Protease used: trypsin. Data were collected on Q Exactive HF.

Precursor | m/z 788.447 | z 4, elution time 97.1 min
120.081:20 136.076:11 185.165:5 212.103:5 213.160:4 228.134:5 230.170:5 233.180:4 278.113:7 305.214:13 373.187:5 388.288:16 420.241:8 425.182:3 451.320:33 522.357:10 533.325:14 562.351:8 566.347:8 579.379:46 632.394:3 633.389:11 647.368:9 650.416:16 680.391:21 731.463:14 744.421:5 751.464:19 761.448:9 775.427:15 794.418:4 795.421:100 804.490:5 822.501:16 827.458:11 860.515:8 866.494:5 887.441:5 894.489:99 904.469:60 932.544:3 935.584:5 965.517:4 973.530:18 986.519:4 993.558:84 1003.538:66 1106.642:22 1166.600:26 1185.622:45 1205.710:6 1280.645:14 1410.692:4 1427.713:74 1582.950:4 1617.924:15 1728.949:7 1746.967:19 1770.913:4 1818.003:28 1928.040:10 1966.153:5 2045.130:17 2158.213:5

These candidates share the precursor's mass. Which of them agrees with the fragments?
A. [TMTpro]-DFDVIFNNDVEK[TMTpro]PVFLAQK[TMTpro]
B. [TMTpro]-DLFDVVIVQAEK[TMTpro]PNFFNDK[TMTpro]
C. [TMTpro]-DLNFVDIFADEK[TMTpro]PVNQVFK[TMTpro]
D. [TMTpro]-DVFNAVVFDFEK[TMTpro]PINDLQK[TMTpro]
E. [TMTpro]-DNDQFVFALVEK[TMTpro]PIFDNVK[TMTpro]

Option B.

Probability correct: 99%
Peak assignments: y1 +K[TMTpro] = 451.32, y2 +D = 566.35, y4 +FN = 827.46, y7 +PNF = 1185.62, y8 +K[TMTpro] = 1617.92, y9 +E = 1746.97, y10 +A = 1818.00, y11++ +Q = 973.53, y12 +V = 2045.13, y13 +I = 2158.21, b1 +[TMTpro]-D = 420.24, b2 +L = 533.33, b3 +F = 680.39, b4 +D = 795.42, b5 +V = 894.49, b6 +V = 993.56, b7 +I = 1106.64, b8 +V = 1205.71, b12 = 1966.15, y9-H2O = 1728.95, y11-H2O = 1928.04, a5 = 866.49, int. VI-CO = 185.17, int. PN = 212.10, int. VI = 213.16, int. VQ = 228.13, int. EK[TMTpro] = 562.35, int. AEK[TMTpro] = 633.39, int. QAEK[TMTpro] = 761.45, imm(F) = 120.08, cleaved tag = 305.21